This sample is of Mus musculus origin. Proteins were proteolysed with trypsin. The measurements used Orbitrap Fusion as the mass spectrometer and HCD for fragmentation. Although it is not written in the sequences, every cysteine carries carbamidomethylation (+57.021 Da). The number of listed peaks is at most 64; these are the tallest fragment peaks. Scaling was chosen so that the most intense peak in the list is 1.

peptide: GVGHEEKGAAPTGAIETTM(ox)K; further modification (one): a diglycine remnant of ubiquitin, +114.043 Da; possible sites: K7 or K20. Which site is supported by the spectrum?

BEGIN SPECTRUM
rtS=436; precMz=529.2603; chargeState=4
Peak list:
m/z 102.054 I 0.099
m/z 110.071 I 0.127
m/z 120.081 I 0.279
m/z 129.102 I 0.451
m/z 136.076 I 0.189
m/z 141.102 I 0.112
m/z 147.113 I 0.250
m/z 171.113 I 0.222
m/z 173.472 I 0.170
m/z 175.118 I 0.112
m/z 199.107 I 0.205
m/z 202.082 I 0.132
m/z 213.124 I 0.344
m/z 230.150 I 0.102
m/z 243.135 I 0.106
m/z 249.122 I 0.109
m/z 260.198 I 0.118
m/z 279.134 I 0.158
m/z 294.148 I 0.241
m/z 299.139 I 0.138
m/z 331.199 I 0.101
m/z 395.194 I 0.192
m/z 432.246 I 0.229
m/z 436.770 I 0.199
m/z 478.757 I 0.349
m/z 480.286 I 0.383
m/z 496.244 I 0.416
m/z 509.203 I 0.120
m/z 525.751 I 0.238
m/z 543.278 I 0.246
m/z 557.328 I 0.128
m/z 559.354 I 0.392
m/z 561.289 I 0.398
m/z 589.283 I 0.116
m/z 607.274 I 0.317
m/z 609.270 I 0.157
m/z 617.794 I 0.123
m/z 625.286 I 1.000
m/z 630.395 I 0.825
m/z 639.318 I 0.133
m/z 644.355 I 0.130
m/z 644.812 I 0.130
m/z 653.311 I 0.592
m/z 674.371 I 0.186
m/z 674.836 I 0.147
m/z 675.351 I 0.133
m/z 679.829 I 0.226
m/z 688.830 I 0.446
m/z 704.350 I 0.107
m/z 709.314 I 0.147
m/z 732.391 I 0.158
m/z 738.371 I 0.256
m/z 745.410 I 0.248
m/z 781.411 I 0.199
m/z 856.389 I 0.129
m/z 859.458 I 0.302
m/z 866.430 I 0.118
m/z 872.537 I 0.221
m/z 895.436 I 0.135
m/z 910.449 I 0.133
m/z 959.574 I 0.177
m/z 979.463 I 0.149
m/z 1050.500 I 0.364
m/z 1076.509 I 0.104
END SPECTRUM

Agreement with y_4 at 496.244, y_5 at 625.286 and b_14++ at 688.830 is found for K7 but not for K20. Site: K7. Peptide: GVGHEEK(gg)GAAPTGAIETTM(ox)K.

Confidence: confident
Fragment matches:
147.113,y_1
294.148,y_2
395.194,y_3
496.244,y_4
625.286,y_5
738.371,y_6
866.430,y_8
609.270,b_6
979.463,b_9
1050.500,b_10
525.751,b_10++
653.311,b_13++
688.830,b_14++
230.150,y_2-CH4SO
331.199,y_3-CH4SO
432.246,y_4-CH4SO
561.289,y_5-CH4SO
607.274,y_5-H2O
674.371,y_6-CH4SO
745.410,y_7-CH4SO
679.829,b_14-H2O++
129.102,a_2
102.054,Imm-E
110.071,Imm-H